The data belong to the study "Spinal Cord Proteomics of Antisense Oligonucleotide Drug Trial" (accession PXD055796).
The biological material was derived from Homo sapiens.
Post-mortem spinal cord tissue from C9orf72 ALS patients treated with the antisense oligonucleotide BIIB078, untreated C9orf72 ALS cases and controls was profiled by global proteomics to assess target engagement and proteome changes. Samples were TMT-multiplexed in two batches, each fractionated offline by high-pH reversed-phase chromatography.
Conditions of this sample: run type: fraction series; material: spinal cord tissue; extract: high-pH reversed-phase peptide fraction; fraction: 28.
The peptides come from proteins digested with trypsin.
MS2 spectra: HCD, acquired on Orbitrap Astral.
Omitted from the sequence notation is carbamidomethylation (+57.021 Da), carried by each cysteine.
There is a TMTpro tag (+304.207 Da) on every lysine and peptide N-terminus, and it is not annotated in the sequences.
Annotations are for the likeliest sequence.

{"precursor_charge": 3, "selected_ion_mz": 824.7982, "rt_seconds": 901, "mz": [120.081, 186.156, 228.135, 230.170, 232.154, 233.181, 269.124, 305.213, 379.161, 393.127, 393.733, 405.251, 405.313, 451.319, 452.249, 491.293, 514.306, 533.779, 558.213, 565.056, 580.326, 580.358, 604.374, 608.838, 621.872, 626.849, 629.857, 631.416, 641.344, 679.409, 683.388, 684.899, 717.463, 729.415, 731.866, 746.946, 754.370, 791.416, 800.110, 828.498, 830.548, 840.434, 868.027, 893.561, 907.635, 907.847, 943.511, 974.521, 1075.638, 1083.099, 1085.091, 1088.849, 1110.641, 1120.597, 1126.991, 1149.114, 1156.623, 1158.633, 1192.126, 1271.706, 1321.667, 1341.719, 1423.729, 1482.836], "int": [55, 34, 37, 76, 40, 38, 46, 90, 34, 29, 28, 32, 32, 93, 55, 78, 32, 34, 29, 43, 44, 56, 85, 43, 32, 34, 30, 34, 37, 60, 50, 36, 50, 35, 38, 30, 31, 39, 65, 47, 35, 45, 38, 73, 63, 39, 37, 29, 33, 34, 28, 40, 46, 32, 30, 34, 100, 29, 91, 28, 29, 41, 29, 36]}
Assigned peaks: 451.319 -> y1 +K, 580.358 -> y2 +E, 893.561 -> y5 +TIV, 1271.706 -> y9, 684.899 -> y10 2+ +P, 1482.836 -> y11 +N, 491.293 -> b1 +W, 604.374 -> b2 +L, 717.463 -> b3 +L, 830.548 -> b4 +L, 269.124 -> internal NPG, 379.161 -> internal GLAD[+21.9819], 305.213 -> tag ion
Possible sequences:
* WLLLCNPGLADTIVEK with a sodium ion in place of a proton (+21.982 Da) (unlocalised) | 90%
Protein: Glycogen phosphorylase, brain form (PYGB, P11216); Location: 492-507; Organism: Homo sapiens; Observed mass: 2471.373 Da